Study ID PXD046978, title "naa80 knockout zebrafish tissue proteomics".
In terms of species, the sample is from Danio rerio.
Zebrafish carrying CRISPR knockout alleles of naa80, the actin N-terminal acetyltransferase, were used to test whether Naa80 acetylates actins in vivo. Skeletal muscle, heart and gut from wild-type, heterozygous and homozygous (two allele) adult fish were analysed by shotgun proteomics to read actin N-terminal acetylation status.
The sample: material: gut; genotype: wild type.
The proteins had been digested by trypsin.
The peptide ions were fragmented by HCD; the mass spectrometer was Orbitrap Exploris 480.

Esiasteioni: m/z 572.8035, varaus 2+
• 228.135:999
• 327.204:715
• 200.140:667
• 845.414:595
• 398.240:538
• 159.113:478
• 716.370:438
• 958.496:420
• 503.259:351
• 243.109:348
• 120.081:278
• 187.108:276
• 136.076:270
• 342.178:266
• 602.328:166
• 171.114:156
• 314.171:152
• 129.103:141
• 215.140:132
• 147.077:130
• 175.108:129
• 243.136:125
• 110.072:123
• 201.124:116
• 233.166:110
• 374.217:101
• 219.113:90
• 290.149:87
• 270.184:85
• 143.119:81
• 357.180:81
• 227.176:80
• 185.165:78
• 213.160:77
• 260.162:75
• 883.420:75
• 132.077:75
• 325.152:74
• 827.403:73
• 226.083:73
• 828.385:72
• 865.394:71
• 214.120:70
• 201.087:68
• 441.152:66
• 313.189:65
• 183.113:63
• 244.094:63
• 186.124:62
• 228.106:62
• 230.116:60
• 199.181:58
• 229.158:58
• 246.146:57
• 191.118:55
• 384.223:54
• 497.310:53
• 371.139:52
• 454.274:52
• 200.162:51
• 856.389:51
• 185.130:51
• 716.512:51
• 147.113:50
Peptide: SVIENVEAAGR
Posterior probability: 99%
Elemental formula: C47H81N15O18
Bond coverage: 6 of 10
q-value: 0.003
From protein: Aquaporin-8a.2 (aqp8a.2, A1L2B1)
Location: 53-63
Neutral mass: 1143.592 Da
Peak annotations: y4 374.217; y5 503.259; y6 602.328; y7 716.370; y8 845.414; y9 958.496; b2 187.108; y8-H2O 827.403; y8-NH3 828.385; a2 159.113; internal IEN 357.180